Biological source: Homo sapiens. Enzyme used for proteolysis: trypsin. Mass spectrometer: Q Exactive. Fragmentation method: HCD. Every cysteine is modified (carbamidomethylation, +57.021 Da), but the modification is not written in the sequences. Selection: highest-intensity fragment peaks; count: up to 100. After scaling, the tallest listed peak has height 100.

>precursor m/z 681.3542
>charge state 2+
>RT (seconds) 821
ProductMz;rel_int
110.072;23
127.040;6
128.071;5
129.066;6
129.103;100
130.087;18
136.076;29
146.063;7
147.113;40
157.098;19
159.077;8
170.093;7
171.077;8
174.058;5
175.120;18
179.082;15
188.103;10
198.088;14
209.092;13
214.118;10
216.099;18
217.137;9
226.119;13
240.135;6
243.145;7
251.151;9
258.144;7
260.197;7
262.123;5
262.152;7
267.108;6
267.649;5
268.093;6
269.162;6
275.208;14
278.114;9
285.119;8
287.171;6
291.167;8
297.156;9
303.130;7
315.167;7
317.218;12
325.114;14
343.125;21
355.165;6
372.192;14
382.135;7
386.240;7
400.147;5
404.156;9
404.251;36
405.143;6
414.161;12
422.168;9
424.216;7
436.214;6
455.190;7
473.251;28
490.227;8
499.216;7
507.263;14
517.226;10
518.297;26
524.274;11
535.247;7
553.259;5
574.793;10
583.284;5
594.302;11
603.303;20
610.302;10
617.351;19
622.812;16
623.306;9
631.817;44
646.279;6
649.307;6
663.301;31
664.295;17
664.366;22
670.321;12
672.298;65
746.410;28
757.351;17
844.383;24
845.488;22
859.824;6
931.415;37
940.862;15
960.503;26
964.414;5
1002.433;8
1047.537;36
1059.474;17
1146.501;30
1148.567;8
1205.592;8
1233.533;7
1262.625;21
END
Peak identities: {"a2+": 129.103, "y12++": 631.817, "y1+": 147.113, "y9+": 1047.537, "y3+": 404.251, "y6+": 746.410, "y8+": 960.503, "y4+": 518.297, "y7+": 845.488, "y12+": 1262.625, "y11++": 603.303, "b2+": 157.098, "y1-NH3+": 130.087, "internal-GGT": 216.099, "y12-H2O++": 622.812, "internal-GGT-H2O": 198.088, "y2+": 275.208, "y9++": 524.274, "y11-H2O++": 594.302, "b3+": 214.118, "y10++": 574.793, "b6+": 517.226, "b4-H2O+": 297.156, "y12-NH3++": 623.306, "internal-GT": 159.077, "y11+": 1205.592, "y10+": 1148.567, "b6-H2O+": 499.216, "internal-EK": 258.144, "b4+": 315.167, "y3-H2O+": 386.240, "internal-GGTS": 303.130, "internal-EK-H2O": 240.135, "a4+": 287.171}
Call: VGGTSDVEVNEKK
Confidence in the match: confident, 99%
Modifications: none
Formula: C56H96N16O23
Theoretical neutral mass: 1360.6834 Da
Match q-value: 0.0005
Source protein: 60 kDa heat shock protein, mitochondrial (HSPD1, P10809)
Residues: 406-418
Species: Homo sapiens
Observed mass: 1360.694 Da
Order taken from the database: E8-V9